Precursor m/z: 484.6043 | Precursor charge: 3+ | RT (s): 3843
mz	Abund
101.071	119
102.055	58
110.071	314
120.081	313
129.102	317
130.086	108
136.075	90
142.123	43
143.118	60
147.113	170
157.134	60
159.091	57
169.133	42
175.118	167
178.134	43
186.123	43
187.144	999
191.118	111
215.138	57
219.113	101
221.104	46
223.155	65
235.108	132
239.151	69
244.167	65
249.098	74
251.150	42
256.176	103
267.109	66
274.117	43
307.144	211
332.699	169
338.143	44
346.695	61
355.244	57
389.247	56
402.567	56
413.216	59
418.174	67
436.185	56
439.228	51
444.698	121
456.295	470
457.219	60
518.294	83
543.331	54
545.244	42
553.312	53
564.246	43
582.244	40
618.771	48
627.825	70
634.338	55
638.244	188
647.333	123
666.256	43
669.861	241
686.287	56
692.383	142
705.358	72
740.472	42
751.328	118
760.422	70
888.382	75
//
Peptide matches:
1) LADRVHLEELTR (prob. 99%)
Calculated monoisotopic mass: 1450.7892 Da; Precursor error: +1.3 ppm; Intensity explained: 21%; Backbone bonds with an ion: 7 of 11; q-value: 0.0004; Order not fixed by the main ion series: D3-H6, L10-T11
Explained peaks:
y1+	175.118
y3+	389.247
y4+	518.294
y5+	647.333
y6+	760.422
y10++	634.338
y11++	669.861
b6+	692.383
b6++	346.695
y3-H2O++	186.123
b4-NH3+	439.228
a2+	157.134
imm E	102.055
imm H	110.071
Probably mixed in: TIFAEHISDEC[+57.0215]K (3+), giving y1+ 147.113, b2+ 215.138, y2+ 307.144, y3+ 436.185, y5+ 638.244, y6+ 751.328, y7+ 888.382

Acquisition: Origin (species): Sus scrofa domesticus. Protein digestion was performed with trypsin. Acquisition details: instrument Q Exactive HF, fragmentation HCD.